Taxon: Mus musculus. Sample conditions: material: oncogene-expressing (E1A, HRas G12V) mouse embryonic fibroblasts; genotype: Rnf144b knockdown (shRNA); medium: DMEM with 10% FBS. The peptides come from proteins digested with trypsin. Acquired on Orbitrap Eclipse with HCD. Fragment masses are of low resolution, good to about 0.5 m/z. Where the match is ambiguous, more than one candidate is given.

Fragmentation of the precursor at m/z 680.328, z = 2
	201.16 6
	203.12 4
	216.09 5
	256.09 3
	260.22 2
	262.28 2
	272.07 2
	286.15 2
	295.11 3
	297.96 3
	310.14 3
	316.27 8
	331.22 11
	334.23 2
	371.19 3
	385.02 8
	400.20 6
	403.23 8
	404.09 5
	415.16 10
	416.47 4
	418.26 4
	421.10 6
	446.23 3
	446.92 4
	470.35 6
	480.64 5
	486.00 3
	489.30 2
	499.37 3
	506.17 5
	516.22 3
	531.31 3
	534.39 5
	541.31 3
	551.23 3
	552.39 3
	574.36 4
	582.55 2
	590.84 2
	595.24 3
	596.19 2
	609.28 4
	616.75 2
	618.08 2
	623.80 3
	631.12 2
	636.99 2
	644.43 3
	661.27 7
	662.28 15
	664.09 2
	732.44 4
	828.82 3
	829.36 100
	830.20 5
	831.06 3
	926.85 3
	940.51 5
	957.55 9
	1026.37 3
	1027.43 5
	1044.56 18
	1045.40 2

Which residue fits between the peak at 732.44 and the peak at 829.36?
Here the gap is 96.92, a match for proline (P) with its residue mass of 97.05.

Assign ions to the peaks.
203.12 is b2; 316.27 is b3; 331.22 is y3; 403.23 is b4; 415.16 is y8++; 446.23 is y4; 531.31 is b5; 574.36 is y5; 644.43 is y6-NH3; 732.44 is y7; 829.36 is y8; 830.20 is y8 iso1; 940.51 is y9-NH3; 957.55 is y9; 1044.56 is y10; 1045.40 is y10 iso1

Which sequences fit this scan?
SDISQPASQDGVR
Reliability: very strong
Competing matches: nothing close

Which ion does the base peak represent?
m/z 829.36 corresponds to y8, i.e. the last 8 residues (PASQDGVR), charge 1+.

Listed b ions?
b2, b3, b4 and b5.

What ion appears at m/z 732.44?
The identity of the m/z 732.44 peak is y7: the last 7 residues (ASQDGVR), charge 1+.

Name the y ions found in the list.
y3, y4, y5, y7, y8, y9 and y10.